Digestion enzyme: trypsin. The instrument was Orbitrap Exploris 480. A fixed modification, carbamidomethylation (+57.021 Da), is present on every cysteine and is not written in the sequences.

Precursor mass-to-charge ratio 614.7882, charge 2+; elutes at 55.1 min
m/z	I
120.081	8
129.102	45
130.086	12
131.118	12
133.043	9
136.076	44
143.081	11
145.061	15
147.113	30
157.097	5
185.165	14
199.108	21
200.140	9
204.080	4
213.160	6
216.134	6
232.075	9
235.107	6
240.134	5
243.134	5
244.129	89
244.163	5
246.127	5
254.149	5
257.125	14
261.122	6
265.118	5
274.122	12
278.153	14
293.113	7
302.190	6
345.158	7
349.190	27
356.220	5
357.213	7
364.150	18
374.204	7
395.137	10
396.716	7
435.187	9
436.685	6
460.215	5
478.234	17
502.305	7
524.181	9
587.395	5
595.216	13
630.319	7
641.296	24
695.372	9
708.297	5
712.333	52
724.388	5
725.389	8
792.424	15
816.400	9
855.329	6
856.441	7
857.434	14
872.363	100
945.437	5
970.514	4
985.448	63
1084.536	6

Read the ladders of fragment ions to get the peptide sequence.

Neutral precursor mass: 1227.562 Da, from m/z 614.7882 at charge 2+.

y ladder, starting at 19.018 for water plus a proton, read from the C-terminus:
y1 147.113: +128.095 = K
y2 278.153: +131.040 = M
y3 349.190: +71.037 = A
y4 478.234: +129.044 = E
y5 641.296: +163.062 = Y
y6 712.333: +71.037 = A
y7 872.363: +160.030 = C(+57.02)
y8 985.448: +113.085 = L/I
The last y ion falls 243.12 short of MH+, which corresponds to a gap (could be D + K, or R + S, in either order)

The b ions, taken from the N-terminus, build up from a proton (1.007):
b2 145.061: +144.054 = a gap (could be G + S, in either order)
b3 244.129: +99.068 = V
b4 357.213: +113.084 = L/I

What the steps support is (144.054 Da)VLCAYEAMK; they leave the rest open. L = Leu or Ile.

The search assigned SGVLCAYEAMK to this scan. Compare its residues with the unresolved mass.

144.054: SG, 144.053 by calculation
Its calculated mass is 1227.563 Da, and the precursor gives 1227.562.

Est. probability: 99%
Peaks accounted for: [(872.363, "y7"), (244.129, "b3"), (985.448, "y8"), (712.333, "y6"), (129.102, "y1-18"), (136.076, "imm. Y"), (147.113, "y1"), (349.190, "y3"), (641.296, "y5"), (364.150, "internal-AYE"), (478.234, "y4"), (145.061, "b2"), (185.165, "internal-VL-28"), (278.153, "y2"), (130.086, "y1-17"), (274.122, "internal-LC"), (395.137, "internal-CAY"), (232.075, "internal-CA"), (435.187, "internal-AYEA"), (133.043, "imm. C(cam)"), (524.181, "internal-CAYE"), (357.213, "b4"), (345.158, "internal-LCA"), (293.113, "internal-YE"), (235.107, "internal-AY"), (216.134, "a3"), (213.160, "internal-VL"), (436.685, "y7^2"), (265.118, "internal-YE-28"), (246.127, "internal-LC-28"), (157.097, "internal-GV"), (204.080, "internal-CA-28")]